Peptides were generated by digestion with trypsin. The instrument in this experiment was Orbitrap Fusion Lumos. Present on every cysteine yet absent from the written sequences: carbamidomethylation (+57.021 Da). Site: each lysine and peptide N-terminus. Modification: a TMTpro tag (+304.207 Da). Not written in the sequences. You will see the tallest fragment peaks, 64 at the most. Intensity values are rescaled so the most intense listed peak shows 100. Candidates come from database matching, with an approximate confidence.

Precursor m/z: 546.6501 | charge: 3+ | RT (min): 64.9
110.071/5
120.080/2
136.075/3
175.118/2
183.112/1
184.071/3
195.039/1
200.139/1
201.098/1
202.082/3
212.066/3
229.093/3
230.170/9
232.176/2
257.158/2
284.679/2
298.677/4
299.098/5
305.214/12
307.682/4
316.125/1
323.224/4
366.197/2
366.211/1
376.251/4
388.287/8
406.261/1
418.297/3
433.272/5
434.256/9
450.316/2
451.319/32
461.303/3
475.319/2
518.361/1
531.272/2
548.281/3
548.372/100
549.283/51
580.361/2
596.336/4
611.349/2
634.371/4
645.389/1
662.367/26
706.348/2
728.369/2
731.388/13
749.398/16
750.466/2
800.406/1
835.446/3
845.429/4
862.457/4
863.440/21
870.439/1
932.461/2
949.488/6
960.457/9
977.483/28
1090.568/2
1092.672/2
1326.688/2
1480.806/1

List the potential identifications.
EDISNNIPK [firm]

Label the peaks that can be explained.
- 451.319: y1
- 548.372: y2
- 434.256: b1
- 549.283: b2
- 662.367: b3
- 749.398: b4
- 863.440: b5
- 977.483: b6
- 1090.568: b7
- 531.272: b2-H2O
- 731.388: b4-H2O
- 845.429: b5-H2O
- 960.457: b6-NH3
- 406.261: a1
- 634.371: a3
- 835.446: a5
- 949.488: a6
- 184.071: int. SN-H2O
- 201.098: int. NN-CO
- 202.082: int. SN
- 229.093: int. NN
- 316.125: int. SNN
- 305.214: whole tag

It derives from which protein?
MKI67 FHA domain-interacting nucleolar phosphoprotein (Nifk, Q91VE6), residues 231 to 239.

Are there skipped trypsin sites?
Zero.

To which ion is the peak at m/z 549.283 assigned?
m/z 549.283 represents b2, namely the first 2 residues (ED), charge 1+.